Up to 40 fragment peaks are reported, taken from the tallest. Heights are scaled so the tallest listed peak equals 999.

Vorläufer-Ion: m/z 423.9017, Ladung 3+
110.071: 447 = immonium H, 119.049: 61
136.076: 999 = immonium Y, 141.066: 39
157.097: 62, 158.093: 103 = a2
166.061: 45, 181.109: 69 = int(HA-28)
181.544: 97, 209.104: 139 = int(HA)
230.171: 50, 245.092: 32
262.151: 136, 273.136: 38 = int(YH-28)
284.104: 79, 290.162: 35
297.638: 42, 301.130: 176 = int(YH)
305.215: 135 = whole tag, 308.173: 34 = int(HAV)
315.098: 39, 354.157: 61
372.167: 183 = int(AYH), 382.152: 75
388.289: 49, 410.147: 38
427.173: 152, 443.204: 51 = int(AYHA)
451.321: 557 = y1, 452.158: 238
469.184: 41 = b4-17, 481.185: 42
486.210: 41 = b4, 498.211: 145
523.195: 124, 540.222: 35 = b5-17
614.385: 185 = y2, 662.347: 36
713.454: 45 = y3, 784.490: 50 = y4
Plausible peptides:
1. NAYHAVYK[TMTpro], 98%
Mods: a TMTpro tag on K8; Chemical formula: C53[13C]7H89N13[15N]2O15; Mass error: -0.4 ppm; Explained intensity: 67%; Cleavages seen: 4 of 7; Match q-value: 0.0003; Protein's organism: Mus musculus; Order not shown by the fragments: N1-H4

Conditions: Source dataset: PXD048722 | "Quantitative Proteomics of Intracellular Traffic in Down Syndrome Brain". Material from Mus musculus was analysed. Sample conditions: strain: Ts65Dn x B6C3F1 offspring; material: cerebral cortex synaptic fraction; extract: Triton-insoluble synaptic fraction. Proteins were digested with trypsin. MS/MS acquired on Orbitrap Fusion.